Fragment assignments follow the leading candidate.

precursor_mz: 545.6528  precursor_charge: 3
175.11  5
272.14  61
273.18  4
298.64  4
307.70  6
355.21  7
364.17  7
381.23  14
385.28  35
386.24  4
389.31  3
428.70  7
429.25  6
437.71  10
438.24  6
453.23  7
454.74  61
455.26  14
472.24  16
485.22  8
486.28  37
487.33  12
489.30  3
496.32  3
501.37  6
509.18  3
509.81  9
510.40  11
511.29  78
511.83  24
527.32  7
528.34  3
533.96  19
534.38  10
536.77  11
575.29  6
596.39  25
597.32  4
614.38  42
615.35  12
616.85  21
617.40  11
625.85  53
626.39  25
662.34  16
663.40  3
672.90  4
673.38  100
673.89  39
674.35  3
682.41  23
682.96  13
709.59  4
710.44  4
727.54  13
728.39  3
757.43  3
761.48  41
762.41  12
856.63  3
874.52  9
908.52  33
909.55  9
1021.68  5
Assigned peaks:
| m/z | ion |
|---|---|
| 175.11 | y1 +R |
| 272.14 | y2 +P |
| 385.28 | y3 +L |
| 486.28 | y4 +T |
| 614.38 | y5 +Q |
| 307.70 | y5^2+ |
| 727.54 | y6 +L |
| 364.17 | y6^2+ |
| 874.52 | y7 +F |
| 437.71 | y7^2+ |
| 662.34 | b3 +(tmtpro)-DLE |
| 761.48 | b4 +V |
| 381.23 | b4^2+ |
| 908.52 | b5 +F |
| 454.74 | b5^2+ |
| 1021.68 | b6 +L |
| 511.29 | b6^2+ |
| 575.29 | b7^2+ +Q |
| 625.85 | b8^2+ +T |
| 682.41 | b9^2+ +L |
| 596.39 | y5-18 |
| 355.21 | y6-18^2+ |
| 616.85 | b8-18^2+ |
| 673.38 | b9-18^2+ |
| 386.24 | y3 M+1 |
| 615.35 | y5 M+1 |
| 663.40 | b3 M+1 |
| 728.39 | y6 M+1 |
| 762.41 | b4 M+1 |
| 909.55 | b5 M+1 |
First choice: (tmtpro)-DLEVFLQTLPR - 0.99
Mods: a TMTpro tag on the N-terminus | Elemental formula: C69[13C]7H124N16[15N]2O21 | Theoretical neutral mass: 1633.9364 Da | Intensity explained: 71% | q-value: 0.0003 | From protein: Putative L-lactate dehydrogenase, Iron-sulfur cluster-binding subunit YkgF (KY5_0797, A0A291Q2V5) | Residues: 259-269 | Stretches of unproven order: D1-E3

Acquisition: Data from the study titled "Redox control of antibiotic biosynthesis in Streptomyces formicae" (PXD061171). The sample analysed here came from Streptomyces formicae. Experimental condition: material: whole-cell biomass; medium: SFM agar; time: 5 days growth. Proteolysis was carried out with trypsin. Note that the data were acquired on Orbitrap Eclipse with CID fragmentation. Fragment masses are of low resolution, good to about 0.5 m/z.